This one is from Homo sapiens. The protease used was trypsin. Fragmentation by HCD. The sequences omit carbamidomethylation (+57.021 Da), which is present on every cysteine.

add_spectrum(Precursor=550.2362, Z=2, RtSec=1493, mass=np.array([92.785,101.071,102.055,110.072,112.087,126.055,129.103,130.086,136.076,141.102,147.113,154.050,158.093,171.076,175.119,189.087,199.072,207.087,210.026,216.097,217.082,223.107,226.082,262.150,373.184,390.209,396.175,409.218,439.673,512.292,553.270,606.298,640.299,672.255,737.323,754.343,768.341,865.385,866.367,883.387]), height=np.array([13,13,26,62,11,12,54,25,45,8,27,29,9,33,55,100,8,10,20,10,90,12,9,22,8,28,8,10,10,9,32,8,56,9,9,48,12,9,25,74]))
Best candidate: SQ(deam)ENSYQSR (confident, 99%)
Chemical formula: C43H66N14O20 | Theoretical neutral mass: 1098.4578 Da | Share of listed intensity explained: 64% | Bonds covered: 7 of 8 | Source protein: Laminin subunit gamma-2 (LAMC2, Q13753) | Protein positions: 686-694
Annotation: 175.119 [y1 +R] | 262.150 [y2 +S] | 390.209 [y3 +Q] | 553.270 [y4 +Y] | 640.299 [y5 +S] | 754.343 [y6 +N] | 883.387 [y7 +E] | 217.082 [b2 +SQ(deam)] | 158.093 [y1-NH3] | 373.184 [y3-NH3] | 737.323 [y6-NH3] | 865.385 [y7-H2O] | 866.367 [y7-NH3] | 199.072 [b2-H2O] | 189.087 [a2] | 216.097 [internal QS] | 101.071 [imm(Q)] | 102.055 [imm(E)] | 112.087 [imm(R-NH3)] | 136.076 [imm(Y)]